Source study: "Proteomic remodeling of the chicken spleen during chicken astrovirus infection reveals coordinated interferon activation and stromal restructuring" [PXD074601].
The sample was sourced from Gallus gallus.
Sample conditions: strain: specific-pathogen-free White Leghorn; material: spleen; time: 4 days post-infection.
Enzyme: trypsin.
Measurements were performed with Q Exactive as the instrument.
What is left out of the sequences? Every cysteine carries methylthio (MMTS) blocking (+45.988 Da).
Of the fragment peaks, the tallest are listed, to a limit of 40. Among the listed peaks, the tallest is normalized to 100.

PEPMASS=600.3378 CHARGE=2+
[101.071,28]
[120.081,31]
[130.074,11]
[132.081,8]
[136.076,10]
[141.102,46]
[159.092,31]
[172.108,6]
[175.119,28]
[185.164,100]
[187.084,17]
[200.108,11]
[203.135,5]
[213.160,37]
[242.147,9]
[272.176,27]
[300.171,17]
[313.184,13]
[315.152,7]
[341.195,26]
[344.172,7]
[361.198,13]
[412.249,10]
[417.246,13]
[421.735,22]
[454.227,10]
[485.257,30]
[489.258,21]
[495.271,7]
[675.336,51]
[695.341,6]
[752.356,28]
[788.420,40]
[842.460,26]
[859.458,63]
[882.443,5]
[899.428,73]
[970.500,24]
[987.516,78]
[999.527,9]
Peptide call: VIQALWQWR
How sure: confident, 99%
Precursor error: -0.1 ppm
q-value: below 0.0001
Measured neutral mass: 1198.661 Da
Annotated peaks:
[101.071,28] "immonium Q"
[120.081,31] "none"
[130.074,11] "none"
[132.081,8] "none"
[136.076,10] "none"
[141.102,46] "none"
[159.092,31] "immonium W"
[172.108,6] "none"
[175.119,28] "y1+"
[185.164,100] "a2+"
[187.084,17] "none"
[200.108,11] "none"
[203.135,5] "none"
[213.160,37] "b2+"
[242.147,9] "none"
[272.176,27] "internal-LW-CO"
[300.171,17] "internal-LW"
[313.184,13] "none"
[315.152,7] "none"
[341.195,26] "none"
[344.172,7] "y2-NH3+"
[361.198,13] "y2+"
[412.249,10] "none"
[417.246,13] "none"
[421.735,22] "none"
[454.227,10] "none"
[485.257,30] "none"
[489.258,21] "y3+"
[495.271,7] "none"
[675.336,51] "y4+"
[695.341,6] "none"
[752.356,28] "none"
[788.420,40] "y5+"
[842.460,26] "none"
[859.458,63] "y6+"
[882.443,5] "none"
[899.428,73] "none"
[970.500,24] "none"
[987.516,78] "y7+"
[999.527,9] "none"